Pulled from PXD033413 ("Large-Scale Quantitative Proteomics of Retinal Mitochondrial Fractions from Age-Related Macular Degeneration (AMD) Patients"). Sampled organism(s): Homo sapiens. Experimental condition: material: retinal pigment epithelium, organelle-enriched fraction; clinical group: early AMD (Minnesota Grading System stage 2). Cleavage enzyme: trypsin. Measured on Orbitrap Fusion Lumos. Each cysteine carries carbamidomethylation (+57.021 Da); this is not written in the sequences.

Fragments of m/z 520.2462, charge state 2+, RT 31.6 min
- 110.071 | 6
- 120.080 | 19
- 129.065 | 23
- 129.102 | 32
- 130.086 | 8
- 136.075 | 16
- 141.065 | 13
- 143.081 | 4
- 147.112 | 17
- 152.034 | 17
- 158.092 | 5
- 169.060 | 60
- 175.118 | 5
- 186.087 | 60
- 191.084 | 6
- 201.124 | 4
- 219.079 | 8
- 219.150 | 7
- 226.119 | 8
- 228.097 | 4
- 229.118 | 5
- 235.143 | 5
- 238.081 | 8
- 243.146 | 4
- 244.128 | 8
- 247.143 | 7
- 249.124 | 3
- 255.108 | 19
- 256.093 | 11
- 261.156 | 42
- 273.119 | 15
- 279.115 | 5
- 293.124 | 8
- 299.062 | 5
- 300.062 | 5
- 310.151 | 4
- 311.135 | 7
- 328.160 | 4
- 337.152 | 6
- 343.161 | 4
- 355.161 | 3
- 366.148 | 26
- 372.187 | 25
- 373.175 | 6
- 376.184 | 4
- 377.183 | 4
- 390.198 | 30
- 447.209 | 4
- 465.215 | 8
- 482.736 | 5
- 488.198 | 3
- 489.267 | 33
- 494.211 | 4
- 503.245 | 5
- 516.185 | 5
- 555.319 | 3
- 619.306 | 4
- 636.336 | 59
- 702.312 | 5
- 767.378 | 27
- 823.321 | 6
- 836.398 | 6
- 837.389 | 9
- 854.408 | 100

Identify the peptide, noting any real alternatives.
{"GQSMFVENK": 0.99}

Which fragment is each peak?
- 120.080: imm F
- 129.102: y1-H2O
- 130.086: y1-NH3
- 147.112: y1
- 158.092: a2
- 169.060: b2-NH3
- 186.087: b2
- 191.084: SM-CO internal
- 201.124: VE-CO internal
- 219.079: SM internal
- 219.150: FV-CO internal
- 229.118: VE internal
- 243.146: y2-H2O
- 244.128: y2-NH3
- 247.143: FV internal
- 255.108: b3-H2O
- 256.093: b3-NH3
- 261.156: y2
- 273.119: b3
- 279.115: MF internal
- 343.161: VEN internal
- 366.148: SMF internal
- 372.187: y3-H2O
- 373.175: y3-NH3
- 376.184: FVE internal
- 390.198: y3
- 465.215: SMFV internal
- 482.736: y8-H2O++
- 489.267: y4
- 619.306: y5-NH3
- 636.336: y5
- 767.378: y6
- 836.398: y7-H2O
- 837.389: y7-NH3
- 854.408: y7

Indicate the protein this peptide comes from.
G-protein coupled receptor family C group 5 member C (GPRC5C, Q9NQ84), residues 333 to 341.

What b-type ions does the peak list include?
b2 and b3.